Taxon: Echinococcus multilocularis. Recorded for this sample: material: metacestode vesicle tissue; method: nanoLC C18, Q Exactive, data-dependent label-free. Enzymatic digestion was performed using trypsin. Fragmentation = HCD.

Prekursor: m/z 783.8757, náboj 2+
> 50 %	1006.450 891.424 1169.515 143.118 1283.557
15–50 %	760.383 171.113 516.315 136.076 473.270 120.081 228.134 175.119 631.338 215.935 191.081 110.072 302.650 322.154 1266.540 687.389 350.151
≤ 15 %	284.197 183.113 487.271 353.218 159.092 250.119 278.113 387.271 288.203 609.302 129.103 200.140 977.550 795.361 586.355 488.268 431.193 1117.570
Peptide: GLLNYDMEDEVIR
P(correct): 0.99
Modifications: none | Formula: C67H107N17O24S | Monoisotopic mass: 1565.7396 Da | Share of listed intensity explained: 67% | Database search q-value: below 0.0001 | From protein: NAD(P) transhydrogenase, mitochondrial (A0A068Y5L2) | Residues: 396-408 | Precursor neutral mass: 1565.737 Da | Order not fixed by the main ion series: G1-L2
Ions assigned: 136.076 -> Imm-Y | 143.118 -> a2 | 171.113 -> b2 | 175.119 -> y1 | 200.140 -> int. LN-CO | 228.134 -> int. LN | 250.119 -> int. NY-CO | 278.113 -> int. NY | 284.197 -> b3 | 288.203 -> y2 | 387.271 -> y3 | 516.315 -> y4 | 631.338 -> y5 | 760.383 -> y6 | 891.424 -> y7 | 1006.450 -> y8 | 1169.515 -> y9 | 1266.540 -> y10-NH3 | 1283.557 -> y10